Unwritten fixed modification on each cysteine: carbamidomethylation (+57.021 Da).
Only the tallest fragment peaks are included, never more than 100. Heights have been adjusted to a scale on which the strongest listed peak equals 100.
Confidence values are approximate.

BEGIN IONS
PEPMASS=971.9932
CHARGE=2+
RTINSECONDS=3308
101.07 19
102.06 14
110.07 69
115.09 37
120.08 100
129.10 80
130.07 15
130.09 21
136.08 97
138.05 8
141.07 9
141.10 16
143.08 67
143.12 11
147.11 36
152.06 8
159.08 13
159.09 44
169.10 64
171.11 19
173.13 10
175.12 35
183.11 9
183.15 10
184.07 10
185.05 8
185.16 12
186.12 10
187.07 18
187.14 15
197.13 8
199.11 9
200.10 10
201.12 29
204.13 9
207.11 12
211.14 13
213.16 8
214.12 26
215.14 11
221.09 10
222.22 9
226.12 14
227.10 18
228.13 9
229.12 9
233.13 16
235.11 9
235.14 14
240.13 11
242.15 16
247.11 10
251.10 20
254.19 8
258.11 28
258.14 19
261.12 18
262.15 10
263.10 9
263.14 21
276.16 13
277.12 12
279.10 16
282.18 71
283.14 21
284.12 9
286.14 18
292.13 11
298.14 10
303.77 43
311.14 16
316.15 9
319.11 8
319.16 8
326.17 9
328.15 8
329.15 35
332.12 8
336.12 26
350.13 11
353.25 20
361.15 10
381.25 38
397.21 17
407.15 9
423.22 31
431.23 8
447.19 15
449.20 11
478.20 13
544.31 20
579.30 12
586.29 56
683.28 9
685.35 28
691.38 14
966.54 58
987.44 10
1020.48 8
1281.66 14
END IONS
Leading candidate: AAADYGIDSIPAIVYFEK (firm, 99%)
Modifications: none | Elemental formula: C91H135N19O28 | Theoretical neutral mass: 1941.9724 Da | Error: -0.3 ppm | Explained intensity: 50% | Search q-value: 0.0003 | Protein's organism: Drosophila melanogaster
Annotation:
147.11 → y1
276.16 → y2
423.22 → y3
586.29 → y4
685.35 → y5
966.54 → y8
1281.66 → y11
143.08 → b2
214.12 → b3
329.15 → b4
129.10 → y1-H2O
130.09 → y1-NH3
258.14 → y2-H2O
311.14 → b4-H2O
115.09 → a2
186.12 → a3
258.11 → internal-AAD
282.18 → internal-IPA
286.14 → internal-GID
298.14 → internal-IDS-H2O
316.15 → internal-IDS
336.12 → internal-DYG
350.13 → internal-ADY
381.25 → internal-PAIV
407.15 → internal-ADYG
449.20 → internal-DYGI
544.31 → internal-PAIVY
691.38 → internal-PAIVYF
102.06 → Imm-E
120.08 → Imm-F
136.08 → Imm-Y

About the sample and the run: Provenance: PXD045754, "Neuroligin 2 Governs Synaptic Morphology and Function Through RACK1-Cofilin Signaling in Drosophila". The sample comes from Drosophila melanogaster. Pull-down of protein complexes from Drosophila adult head lysates with GFP-Trap agarose or GST antibody plus Protein A/G agarose; trypsin digestion; LC-MS/MS on Q Exactive; searched against UniProt Drosophila proteins. Sample details: extract: affinity pull-down. For digestion, trypsin was used. MS instrument: Q Exactive | fragmentation: HCD.